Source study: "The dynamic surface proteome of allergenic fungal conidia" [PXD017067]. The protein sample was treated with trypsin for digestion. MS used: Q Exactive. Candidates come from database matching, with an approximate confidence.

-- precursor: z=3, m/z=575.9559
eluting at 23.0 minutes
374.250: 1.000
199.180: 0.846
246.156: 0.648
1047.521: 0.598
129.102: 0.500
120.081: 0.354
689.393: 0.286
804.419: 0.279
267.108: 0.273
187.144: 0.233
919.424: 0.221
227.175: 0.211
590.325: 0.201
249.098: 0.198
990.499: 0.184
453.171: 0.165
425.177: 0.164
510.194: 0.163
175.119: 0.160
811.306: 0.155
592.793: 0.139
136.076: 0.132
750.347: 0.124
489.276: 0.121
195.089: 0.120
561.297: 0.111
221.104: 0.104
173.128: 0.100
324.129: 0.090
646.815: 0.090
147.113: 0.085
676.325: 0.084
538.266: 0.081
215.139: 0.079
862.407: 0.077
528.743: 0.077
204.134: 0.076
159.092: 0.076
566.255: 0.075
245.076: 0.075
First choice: ILADEHGWDVTDARK (99%)
Modified residues: none
Molecular formula: C75H116N22O25
Theoretical neutral mass: 1724.8482 Da
Mass error: -1.3 ppm
Explained intensity: 64%
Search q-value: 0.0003
Measured neutral mass: 1724.846 Da
Order taken from the database: A3-E5, A13-R14
Peak annotations:
m/z 147.11: y1
m/z 374.25: y3
m/z 489.28: y4
m/z 590.33: y5
m/z 689.39: y6
m/z 804.42: y7
m/z 990.50: y8
m/z 1047.52: y9
m/z 592.79: y10^2
m/z 750.35: y13^2
m/z 227.18: b2
m/z 129.10: y1-H2O
m/z 199.18: a2
m/z 195.09: internal HG
m/z 245.08: internal DE
m/z 249.10: internal EH-H2O
m/z 267.11: internal EH
m/z 324.13: internal EHG
m/z 453.17: internal ADEH
m/z 159.09: imm W